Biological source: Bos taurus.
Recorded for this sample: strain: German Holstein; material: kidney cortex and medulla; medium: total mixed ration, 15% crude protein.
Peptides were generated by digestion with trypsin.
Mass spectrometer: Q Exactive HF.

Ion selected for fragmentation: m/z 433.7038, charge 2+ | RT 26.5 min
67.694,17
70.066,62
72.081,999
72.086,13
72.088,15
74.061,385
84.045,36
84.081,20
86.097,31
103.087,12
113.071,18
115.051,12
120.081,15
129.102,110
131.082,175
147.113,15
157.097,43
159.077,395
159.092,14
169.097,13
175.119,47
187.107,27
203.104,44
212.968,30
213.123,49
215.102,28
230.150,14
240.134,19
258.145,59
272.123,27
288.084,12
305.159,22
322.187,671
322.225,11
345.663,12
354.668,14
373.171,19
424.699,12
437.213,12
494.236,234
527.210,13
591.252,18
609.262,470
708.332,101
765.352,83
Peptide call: TGVN[+0.9840]GDFR (prob. 99%)
Theoretical neutral mass: 865.3930 Da
Precursor mass error: +0.1 ppm
Backbone bonds with an ion: 7 of 7
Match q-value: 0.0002
Protein match: Ribosyldihydronicotinamide dehydrogenase [quinone] (NQO2, Q3SZT2)
Order taken from the database: none
Assignments: 175.119 = y1 +R | 322.187 = y2 +F | 437.213 = y3 +D | 494.236 = y4 +G | 609.262 = y5 +N[+0.9840] | 708.332 = y6 +V | 354.668 = y6++ | 765.352 = y7 +G | 159.077 = b2 +TG | 258.145 = b3 +V | 373.171 = b4 +N[+0.9840] | 305.159 = y2-NH3 | 591.252 = y5-H2O | 345.663 = y6-H2O++ | 240.134 = b3-H2O | 527.210 = b6-H2O | 74.061 = a1 | 131.082 = a2 | 230.150 = a3 | 424.699 = p-H2O++ | 129.102 = internal GV-CO | 157.097 = internal GV | 187.107 = internal VN[+0.9840]-CO | 215.102 = internal VN[+0.9840] | 272.123 = internal GVN[+0.9840] | 288.084 = internal N[+0.9840]GD | 72.081 = immonium V | 120.081 = immonium F